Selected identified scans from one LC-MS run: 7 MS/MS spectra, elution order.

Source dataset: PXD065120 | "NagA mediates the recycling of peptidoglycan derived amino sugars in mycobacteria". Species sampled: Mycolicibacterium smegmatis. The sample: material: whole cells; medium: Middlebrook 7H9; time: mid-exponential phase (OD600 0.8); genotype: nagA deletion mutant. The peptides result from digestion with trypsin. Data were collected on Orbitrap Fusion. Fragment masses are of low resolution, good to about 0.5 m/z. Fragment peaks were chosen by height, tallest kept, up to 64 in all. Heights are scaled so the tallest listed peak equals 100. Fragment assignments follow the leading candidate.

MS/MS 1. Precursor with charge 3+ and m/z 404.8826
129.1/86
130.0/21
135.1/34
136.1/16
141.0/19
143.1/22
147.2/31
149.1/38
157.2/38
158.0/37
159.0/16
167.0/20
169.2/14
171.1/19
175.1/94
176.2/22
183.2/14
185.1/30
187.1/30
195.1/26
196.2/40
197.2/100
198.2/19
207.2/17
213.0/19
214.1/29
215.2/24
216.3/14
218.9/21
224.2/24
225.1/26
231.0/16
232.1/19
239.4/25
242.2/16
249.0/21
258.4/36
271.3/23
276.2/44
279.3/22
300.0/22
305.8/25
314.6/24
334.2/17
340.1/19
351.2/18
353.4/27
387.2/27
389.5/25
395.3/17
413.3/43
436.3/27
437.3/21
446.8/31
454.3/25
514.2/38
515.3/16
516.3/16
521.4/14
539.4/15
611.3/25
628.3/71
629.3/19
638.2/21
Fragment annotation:
- 175.1: y1
- 276.2: y2
- 413.3: y3
- 514.2: y4
- 628.3: y5
- 314.6: y5²⁺
- 242.2: b2
- 157.2: y1-H2O
- 395.3: y3-H2O
- 225.1: b2-NH3
- 214.1: a2
- 515.3: y4 isotope
- 629.3: y5 isotope
Candidates:
#1 QLETLNTHTR	almost certain, 99%
Intensity explained: 27% | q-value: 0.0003 | Taxon: Mycolicibacterium smegmatis

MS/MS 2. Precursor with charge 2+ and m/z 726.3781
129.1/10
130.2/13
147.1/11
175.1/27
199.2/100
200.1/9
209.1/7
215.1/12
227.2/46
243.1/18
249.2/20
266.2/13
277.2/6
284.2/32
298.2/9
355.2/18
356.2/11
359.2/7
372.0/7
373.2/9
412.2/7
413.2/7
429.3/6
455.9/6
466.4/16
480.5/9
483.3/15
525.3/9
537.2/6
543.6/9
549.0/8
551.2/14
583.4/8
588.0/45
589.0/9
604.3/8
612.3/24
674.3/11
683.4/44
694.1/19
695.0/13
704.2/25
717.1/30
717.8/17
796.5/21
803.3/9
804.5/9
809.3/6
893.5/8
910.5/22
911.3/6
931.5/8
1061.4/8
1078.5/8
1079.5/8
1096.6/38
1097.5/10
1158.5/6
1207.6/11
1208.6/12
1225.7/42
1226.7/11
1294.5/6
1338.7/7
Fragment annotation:
- 147.1: y1
- 284.2: y2
- 355.2: y3
- 483.3: y4
- 612.3: y5
- 683.4: y6
- 796.5: y7
- 910.5: y8
- 455.9: y8²⁺
- 1096.6: y10
- 549.0: y10²⁺
- 1225.7: y11
- 1338.7: y12
- 227.2: b2
- 356.2: b3
- 413.2: b4
- 129.1: y1-H2O
- 130.2: y1-NH3
- 266.2: y2-H2O
- 893.5: y8-NH3
- 1078.5: y10-H2O
- 1207.6: y11-H2O
- 1208.6: y11-NH3
- 604.3: y11-H2O²⁺
- 209.1: b2-H2O
- 525.3: b5-NH3
- 199.2: a2
- 717.1: parent-H2O²⁺
- 911.3: y8 isotope
- 1226.7: y11 isotope
Candidates:
#1 ILEGENLAEQAHK	almost certain, 99%
Intensity explained: 59% | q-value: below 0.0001 | Taxon: Mycolicibacterium smegmatis

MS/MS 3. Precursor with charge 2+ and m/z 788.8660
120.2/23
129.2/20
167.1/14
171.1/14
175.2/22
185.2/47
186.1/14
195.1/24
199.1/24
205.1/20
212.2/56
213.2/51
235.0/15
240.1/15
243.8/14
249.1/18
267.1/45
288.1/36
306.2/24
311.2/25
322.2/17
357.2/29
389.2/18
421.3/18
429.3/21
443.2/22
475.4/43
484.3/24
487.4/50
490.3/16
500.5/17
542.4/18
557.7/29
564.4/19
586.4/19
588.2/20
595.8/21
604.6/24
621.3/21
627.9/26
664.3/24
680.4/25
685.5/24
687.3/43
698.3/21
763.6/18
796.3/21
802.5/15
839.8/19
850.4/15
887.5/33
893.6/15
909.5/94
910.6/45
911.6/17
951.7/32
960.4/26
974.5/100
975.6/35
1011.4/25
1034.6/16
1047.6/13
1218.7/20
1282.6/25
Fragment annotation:
- 175.2: y1
- 322.2: y2
- 421.3: y3
- 621.3: y5
- 850.4: y7
- 951.7: y8
- 1282.6: y12
- 267.1: a2
Candidates:
#1 FFGGGC[Carbamidomethyl]TTQSIVM[Oxidation]R	highly likely, 90%
Intensity explained: 11% | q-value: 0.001 | Taxon: Mycolicibacterium smegmatis

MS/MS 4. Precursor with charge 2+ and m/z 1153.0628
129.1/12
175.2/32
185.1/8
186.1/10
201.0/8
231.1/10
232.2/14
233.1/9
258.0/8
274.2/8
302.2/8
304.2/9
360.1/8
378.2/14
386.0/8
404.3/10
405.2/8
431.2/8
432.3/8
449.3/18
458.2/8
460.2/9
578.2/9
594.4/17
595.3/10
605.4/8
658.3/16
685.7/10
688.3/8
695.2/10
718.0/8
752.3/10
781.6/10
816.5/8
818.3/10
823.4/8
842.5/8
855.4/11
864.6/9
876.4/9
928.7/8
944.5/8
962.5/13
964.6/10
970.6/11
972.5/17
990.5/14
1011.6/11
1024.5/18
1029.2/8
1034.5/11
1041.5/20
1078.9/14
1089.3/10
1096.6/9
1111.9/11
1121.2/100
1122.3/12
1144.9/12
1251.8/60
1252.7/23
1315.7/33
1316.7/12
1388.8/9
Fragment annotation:
- 175.2: y1
- 232.2: y2
- 1034.5: y9
- 1315.7: y12
- 658.3: y12²⁺
- 855.4: y16²⁺
- 964.6: y18²⁺
- 1029.2: y19²⁺
- 378.2: b3
- 449.3: b4
- 752.3: b7
- 990.5: b9
- 231.1: b2-H2O
- 360.1: b3-H2O
- 431.2: b4-H2O
- 432.3: b4-NH3
- 578.2: b5-H2O
- 972.5: b9-H2O
- 962.5: a9
- 1316.7: y12 isotope
Candidates:
#1 FTEAFGVTHPIAQGGM[Oxidation]QWVGR	highly likely, 90%
Intensity explained: 32% | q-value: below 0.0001 | Taxon: Mycolicibacterium smegmatis

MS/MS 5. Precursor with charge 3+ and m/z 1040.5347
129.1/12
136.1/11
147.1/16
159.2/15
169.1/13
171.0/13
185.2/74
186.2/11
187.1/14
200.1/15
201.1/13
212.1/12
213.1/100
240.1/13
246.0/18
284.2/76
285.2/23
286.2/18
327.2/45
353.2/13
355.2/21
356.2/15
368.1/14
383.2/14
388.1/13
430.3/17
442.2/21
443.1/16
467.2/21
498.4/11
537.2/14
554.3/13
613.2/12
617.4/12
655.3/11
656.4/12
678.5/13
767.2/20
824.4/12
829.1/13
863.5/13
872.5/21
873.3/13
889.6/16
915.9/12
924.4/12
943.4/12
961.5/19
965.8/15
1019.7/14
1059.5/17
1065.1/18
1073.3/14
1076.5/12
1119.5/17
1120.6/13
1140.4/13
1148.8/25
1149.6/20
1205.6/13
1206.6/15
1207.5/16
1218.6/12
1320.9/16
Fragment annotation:
- 147.1: y1
- 246.0: y2
- 430.3: y4
- 924.4: y8
- 1205.6: y11
- 1148.8: y22²⁺
- 213.1: b2
- 284.2: b3
- 383.2: b4
- 824.4: b8
- 129.1: y1-H2O
- 185.2: a2
- 1206.6: b24²⁺ or y23²⁺
- 136.1: imm. Y
Candidates:
#1 VLAVDPNDPAAQVSPDIVLGSHTDYDALVK	highly likely, 90%
Intensity explained: 35% | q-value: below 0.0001 | Taxon: Mycolicibacterium smegmatis

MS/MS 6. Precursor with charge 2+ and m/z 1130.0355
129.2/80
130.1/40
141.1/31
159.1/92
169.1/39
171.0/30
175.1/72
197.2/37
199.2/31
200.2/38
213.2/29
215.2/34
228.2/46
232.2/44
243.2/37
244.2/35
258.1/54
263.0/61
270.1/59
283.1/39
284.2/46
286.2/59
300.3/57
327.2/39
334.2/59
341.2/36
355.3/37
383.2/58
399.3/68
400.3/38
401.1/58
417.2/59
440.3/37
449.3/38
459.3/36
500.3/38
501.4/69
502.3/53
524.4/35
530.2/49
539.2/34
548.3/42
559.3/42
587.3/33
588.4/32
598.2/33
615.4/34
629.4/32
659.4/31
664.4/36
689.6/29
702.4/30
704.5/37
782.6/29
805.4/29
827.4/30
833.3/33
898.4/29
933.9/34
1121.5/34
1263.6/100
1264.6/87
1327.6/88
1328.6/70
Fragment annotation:
- 827.4: y7
- 898.4: y8
- 1327.6: y12
- 664.4: y12²⁺
- 263.0: b2
- 334.2: b3
- 548.3: b5
- 833.3: b7
- 129.2: y1-H2O
- 417.2: b4-H2O
- 530.2: b5-H2O
- 805.4: a7
- 1121.5: parent-H2O²⁺
- 159.1: imm. W
- 1328.6: y12 isotope
Candidates:
#1 FDATLWVVPANM[Oxidation]ASYSDIDK	highly likely, 90%
Intensity explained: 27% | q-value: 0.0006 | Taxon: Mycolicibacterium smegmatis

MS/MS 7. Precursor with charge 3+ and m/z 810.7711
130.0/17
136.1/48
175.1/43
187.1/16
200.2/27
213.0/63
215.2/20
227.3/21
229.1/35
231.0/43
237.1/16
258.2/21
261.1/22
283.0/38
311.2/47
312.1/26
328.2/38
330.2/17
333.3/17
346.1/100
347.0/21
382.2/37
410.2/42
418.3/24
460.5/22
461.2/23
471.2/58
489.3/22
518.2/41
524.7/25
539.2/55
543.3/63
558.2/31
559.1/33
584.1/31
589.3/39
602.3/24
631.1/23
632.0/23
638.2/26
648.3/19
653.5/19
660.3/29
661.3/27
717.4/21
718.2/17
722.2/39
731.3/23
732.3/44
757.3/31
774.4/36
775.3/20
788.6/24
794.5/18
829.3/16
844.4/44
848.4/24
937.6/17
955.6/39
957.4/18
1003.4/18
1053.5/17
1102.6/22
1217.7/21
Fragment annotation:
- 175.1: y1
- 333.3: y3
- 461.2: y5
- 518.2: y6
- 589.3: y7
- 660.3: y8
- 731.3: y9
- 844.4: y10
- 957.4: y11
- 848.4: b9
- 631.1: b13²⁺
- 258.2: y2-H2O
- 1053.5: y12-NH3
- 136.1: imm. Y
Candidates:
#1 YVGSAADLAAQVDVLIIAAAGGAGTR	highly likely, 90%
Intensity explained: 21% | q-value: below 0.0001